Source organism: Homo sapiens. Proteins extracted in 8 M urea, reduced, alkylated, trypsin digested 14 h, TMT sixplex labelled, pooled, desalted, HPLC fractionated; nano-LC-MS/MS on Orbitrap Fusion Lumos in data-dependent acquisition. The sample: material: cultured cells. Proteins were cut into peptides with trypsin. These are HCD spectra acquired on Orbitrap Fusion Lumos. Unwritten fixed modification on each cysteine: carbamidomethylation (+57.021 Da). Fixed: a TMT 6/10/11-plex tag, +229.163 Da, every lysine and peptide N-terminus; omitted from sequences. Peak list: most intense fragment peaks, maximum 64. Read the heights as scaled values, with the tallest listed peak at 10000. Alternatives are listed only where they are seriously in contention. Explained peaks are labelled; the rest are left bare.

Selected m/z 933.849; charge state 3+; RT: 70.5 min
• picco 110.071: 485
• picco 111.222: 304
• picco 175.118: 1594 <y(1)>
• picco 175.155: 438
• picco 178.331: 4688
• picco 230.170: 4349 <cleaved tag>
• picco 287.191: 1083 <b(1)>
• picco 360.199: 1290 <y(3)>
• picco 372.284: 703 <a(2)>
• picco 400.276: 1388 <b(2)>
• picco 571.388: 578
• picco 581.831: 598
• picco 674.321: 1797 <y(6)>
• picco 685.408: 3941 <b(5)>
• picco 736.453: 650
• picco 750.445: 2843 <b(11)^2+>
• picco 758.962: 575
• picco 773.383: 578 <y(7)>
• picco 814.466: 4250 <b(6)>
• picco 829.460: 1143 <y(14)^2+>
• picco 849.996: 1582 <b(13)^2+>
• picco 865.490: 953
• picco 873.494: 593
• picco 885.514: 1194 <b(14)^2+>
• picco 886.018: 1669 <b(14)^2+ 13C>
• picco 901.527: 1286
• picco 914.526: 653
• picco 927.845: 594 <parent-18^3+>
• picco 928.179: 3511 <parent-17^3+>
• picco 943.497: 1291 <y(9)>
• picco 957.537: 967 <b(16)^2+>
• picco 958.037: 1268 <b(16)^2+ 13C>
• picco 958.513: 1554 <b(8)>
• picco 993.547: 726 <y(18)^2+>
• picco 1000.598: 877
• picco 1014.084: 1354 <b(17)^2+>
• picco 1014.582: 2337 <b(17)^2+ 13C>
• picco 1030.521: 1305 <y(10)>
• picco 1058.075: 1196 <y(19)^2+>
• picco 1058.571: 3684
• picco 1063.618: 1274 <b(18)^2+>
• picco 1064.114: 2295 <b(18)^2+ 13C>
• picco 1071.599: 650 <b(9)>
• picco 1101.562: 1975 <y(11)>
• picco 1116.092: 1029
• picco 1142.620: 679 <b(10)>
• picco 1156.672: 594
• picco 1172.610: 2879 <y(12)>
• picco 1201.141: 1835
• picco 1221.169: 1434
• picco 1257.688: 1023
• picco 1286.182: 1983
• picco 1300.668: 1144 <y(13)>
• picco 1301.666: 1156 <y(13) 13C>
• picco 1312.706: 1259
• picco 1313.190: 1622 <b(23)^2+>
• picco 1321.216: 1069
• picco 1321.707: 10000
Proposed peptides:
#1 GLGLDESGLAKQAASGLVGQENAR [confident]
PTMs: only the fixed ones
Chemical formula: C113[13C]8H205N33[15N]2O40
Monoisotopic mass: 2798.5292 Da
Intensity explained: 62%
Cleavages seen: 17 of 23
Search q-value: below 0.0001
Taxon: Homo sapiens
Precursor neutral mass: 2798.525 Da
Order taken from the database: G3-D5, S7-G8, G19-E21, N22-A23